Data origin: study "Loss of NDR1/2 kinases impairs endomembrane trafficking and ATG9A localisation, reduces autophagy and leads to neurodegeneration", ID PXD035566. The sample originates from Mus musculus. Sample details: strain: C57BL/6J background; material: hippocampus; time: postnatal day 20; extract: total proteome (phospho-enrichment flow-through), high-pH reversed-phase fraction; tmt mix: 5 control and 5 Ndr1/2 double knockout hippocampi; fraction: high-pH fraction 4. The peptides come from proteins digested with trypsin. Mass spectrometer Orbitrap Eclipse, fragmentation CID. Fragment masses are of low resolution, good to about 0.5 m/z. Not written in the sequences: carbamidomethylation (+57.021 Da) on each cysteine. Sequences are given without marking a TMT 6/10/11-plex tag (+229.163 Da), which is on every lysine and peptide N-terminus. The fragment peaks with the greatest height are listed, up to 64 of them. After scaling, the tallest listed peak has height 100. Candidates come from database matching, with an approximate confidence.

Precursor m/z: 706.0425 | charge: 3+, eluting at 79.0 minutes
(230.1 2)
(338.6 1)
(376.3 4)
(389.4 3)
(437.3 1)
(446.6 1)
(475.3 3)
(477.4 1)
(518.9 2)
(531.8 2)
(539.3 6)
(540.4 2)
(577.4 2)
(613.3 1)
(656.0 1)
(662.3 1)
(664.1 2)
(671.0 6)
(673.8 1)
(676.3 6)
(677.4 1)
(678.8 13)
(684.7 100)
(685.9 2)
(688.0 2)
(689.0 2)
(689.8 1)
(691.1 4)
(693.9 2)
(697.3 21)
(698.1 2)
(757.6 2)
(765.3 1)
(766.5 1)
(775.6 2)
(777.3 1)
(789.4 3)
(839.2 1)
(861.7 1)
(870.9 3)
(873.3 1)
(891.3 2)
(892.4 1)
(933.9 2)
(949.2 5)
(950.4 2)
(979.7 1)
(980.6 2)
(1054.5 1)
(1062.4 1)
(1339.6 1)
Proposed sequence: M[Oxidation]TVVQSYLGDTHYK (99%)
Chemical formula: C89[13C]8H152N20[15N]2O28S
Intensity explained: 11%
Backbone bonds with an ion: 5 of 13
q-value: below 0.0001
Protein match: Calcium-transporting ATPase (Atp2b3, Q0VF55)
Organism: Mus musculus
Neutral mass: 2115.106 Da
Residues the ladder does not order: M1-V3, V4-L8, G9-D10, T11-H12
Explained peaks: 539.3 [y2], 949.2 [y6], 376.3 [y1], 389.4 [y4^2], 789.4 [b12^2], 577.4 [b3], 950.4 [y6 isotope], 540.4 [y2 isotope]